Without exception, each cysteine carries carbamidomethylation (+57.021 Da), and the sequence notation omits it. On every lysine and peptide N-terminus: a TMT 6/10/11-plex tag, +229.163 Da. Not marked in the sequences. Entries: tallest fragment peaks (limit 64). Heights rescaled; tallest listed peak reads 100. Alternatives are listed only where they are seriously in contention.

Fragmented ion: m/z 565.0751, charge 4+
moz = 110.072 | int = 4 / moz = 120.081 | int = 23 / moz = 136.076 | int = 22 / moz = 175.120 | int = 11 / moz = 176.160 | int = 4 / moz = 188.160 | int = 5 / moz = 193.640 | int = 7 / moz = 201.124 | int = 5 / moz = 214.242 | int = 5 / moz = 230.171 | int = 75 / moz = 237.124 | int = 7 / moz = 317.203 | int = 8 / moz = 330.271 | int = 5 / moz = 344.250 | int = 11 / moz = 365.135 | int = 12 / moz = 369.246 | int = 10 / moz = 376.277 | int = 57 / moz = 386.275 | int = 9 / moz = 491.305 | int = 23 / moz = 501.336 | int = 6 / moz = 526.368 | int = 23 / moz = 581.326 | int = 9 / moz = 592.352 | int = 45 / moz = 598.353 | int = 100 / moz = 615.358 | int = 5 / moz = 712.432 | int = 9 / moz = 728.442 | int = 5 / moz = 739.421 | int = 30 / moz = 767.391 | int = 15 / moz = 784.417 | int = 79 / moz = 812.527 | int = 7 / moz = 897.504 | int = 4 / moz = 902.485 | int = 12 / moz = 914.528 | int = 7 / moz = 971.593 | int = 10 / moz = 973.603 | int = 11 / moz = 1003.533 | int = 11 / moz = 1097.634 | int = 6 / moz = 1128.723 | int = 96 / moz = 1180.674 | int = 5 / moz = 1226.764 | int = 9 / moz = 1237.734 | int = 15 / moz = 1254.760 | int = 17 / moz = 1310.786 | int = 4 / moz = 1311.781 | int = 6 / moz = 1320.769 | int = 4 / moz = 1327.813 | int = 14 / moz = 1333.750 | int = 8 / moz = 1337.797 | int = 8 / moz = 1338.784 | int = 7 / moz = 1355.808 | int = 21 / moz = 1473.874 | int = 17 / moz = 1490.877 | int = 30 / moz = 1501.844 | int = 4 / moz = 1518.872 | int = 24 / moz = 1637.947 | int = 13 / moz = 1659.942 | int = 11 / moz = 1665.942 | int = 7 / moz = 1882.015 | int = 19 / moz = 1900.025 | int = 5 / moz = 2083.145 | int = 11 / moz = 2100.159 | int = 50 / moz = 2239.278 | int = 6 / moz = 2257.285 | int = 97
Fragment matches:
376.277: y1 +K
491.305: y2 +D
592.352: y3 +T
739.421: y4 +F
902.485: y5 +Y
1003.533: y6 +T
1473.874: y8 +LK
1659.942: y10 +AD
386.275: b1 +R
193.640: b1++
598.353: b3 +PD
784.417: b5 +AD
897.504: b6 +L
1254.760: b7 +K
1355.808: b8 +T
1518.872: b9 +Y
1665.942: b10 +F
1882.015: b12 +TD
728.442: y8-H2O++
581.326: b3-NH3
767.391: b5-NH3
1237.734: b7-NH3
1337.797: b8-H2O
1338.784: b8-NH3
1501.844: b9-NH3
1226.764: a7
1327.813: a8
1490.877: a9
1637.947: a10
2257.285: parent
120.081: imm(F)
136.076: imm(Y)
230.171: cleaved tag
Putative IDs:
* RPDADLKTYFTDK (99%)
Modifications: only the fixed ones | Molecular formula: C94[13C]12H168N21[15N]3O29 | Monoisotopic mass: 2256.2723 Da | Error: -0.4 ppm | Share of listed intensity explained: 70% | Bonds covered: 10 of 12 | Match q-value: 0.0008 | Source protein: Calnexin (CANX, P27824) | Location: 221-233 | Neutral mass: 2256.271 Da

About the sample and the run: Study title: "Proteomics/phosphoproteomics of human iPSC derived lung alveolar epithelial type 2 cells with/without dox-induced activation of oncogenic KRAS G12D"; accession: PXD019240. Organism(s): Homo sapiens. Sample details: strain: iPSC line with NKX2-1 GFP and SFTPC tdTomato reporters; material: iPSC-derived alveolar epithelial type 2 cells; genotype: doxycycline-inducible KRAS G12D in AAVS1; extract: whole proteome; tmt mix: doxycycline vs vehicle. Proteolysis was carried out with trypsin. The peptides were measured on Q Exactive HF-X. Note that fragments of known charge are reported as if singly charged.